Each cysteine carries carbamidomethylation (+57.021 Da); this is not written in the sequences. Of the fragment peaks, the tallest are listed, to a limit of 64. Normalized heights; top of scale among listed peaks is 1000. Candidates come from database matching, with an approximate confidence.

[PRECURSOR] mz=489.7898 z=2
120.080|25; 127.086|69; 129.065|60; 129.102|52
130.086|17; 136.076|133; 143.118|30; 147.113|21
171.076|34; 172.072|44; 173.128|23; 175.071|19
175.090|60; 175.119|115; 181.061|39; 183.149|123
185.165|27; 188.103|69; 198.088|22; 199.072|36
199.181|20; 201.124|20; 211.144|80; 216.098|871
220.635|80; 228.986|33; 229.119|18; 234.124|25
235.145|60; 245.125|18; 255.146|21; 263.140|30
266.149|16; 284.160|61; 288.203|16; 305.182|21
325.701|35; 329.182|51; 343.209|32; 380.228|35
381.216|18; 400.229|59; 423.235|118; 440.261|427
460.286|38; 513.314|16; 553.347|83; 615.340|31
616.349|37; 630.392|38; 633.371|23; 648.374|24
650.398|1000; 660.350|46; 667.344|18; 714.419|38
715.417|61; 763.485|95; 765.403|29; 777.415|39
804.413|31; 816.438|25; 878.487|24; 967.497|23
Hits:
1) TNLPIPPAR (confidence 0.99)
Modifications: none; Molecular formula: C44H75N13O12; Calculated mass: 977.5658 Da; Precursor error: -0.8 ppm; Explained intensity: 68%
Peak assignments:
| m/z | ion |
|---|---|
| 175.12 | y1 |
| 343.21 | y3 |
| 440.26 | y4 |
| 220.64 | y4++ |
| 553.35 | y5 |
| 650.40 | y6 |
| 325.70 | y6++ |
| 763.49 | y7 |
| 216.10 | b2 |
| 329.18 | b3 |
| 423.24 | y4-NH3 |
| 633.37 | y6-NH3 |
| 198.09 | b2-H2O |
| 199.07 | b2-NH3 |
| 715.42 | b7-H2O |
| 188.10 | a2 |
| 183.15 | internal LP-CO |
| 211.14 | internal LP |
| 266.15 | internal PPA |

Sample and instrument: Sample details: organism: Metallosphaera javensis; material: whole cells; treatment: none (host monoculture). Protein cleavage by trypsin. Fragmentation was carried out by HCD, with Orbitrap Exploris 480 as the instrument.